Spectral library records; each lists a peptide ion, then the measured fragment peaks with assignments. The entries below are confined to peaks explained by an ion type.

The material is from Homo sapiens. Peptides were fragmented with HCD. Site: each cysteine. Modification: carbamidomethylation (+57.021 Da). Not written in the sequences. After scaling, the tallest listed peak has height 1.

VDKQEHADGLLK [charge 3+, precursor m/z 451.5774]
BEGIN PEAKS
* [101.07,0.034] imm Q
* [101.11,0.026] imm K
* [102.06,0.057] imm E
* [110.07,0.166] imm H
* [129.10,1.000] y1-H2O+
* [130.09,0.567] y1-NH3+
* [143.12,0.041] GL-CO internal
* [147.11,0.687] y1+
* [171.11,0.042] GL internal
* [187.11,0.208] a2+
* [187.14,0.050] y3++
* [215.10,0.169] b2+
* [244.09,0.026] ADG internal
* [244.13,0.047] DK internal
* [258.11,0.028] QE internal
* [260.20,0.187] y2+
* [357.18,0.032] ADGL internal
* [369.18,0.056] b6++
* [380.21,0.099] y10+++
* [418.55,0.111] y11+++
* [430.30,0.143] y4+
* [445.57,0.027] p-H2O+++
* [490.72,0.111] b9++
* [496.76,0.095] y9-H2O++
* [497.26,0.151] y9-NH3++
* [505.77,0.037] y9++
* [545.33,0.082] y5+
* [547.27,0.050] b10++
* [569.81,0.361] y10++
* [616.36,0.152] y6+
* [618.81,0.113] y11-NH3++
* [627.33,0.753] y11++
* [753.42,0.115] y7+
* [791.37,0.635] b7-NH3+
* [882.46,0.147] y8+
* [993.49,0.031] y9-NH3+
* [1093.51,0.033] b10+
END PEAKS
Certainty: high, 99%

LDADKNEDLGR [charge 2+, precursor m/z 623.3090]
BEGIN PEAKS
* [86.10,0.547] imm L/I
* [102.06,0.096] imm E
* [112.09,0.091] imm R-NH3
* [158.09,0.087] y1-NH3+
* [159.08,0.053] DA-CO internal
* [175.12,0.696] y1+
* [187.07,0.080] DA internal
* [201.12,0.231] a2+
* [229.12,0.525] b2+
* [232.14,0.095] y2+
* [244.13,0.169] DK internal
* [300.15,0.063] b3+
* [345.22,1.000] y3+
* [415.19,0.115] b4+
* [416.22,0.188] y7++
* [460.25,0.110] y4+
* [473.73,0.201] y8++
* [500.74,0.075] y9-NH3++
* [509.25,0.656] y9++
* [566.76,0.486] y10++
* [589.29,0.243] y5+
* [614.30,0.319] p-H2O++
* [614.79,0.395] p-NH3++
* [686.31,0.242] y6-NH3+
* [703.34,0.839] y6+
* [831.42,0.254] y7+
* [901.39,0.062] b8+
* [946.46,0.197] y8+
* [1017.49,0.092] y9+
* [1132.54,0.070] y10+
END PEAKS
Certainty: high, 99%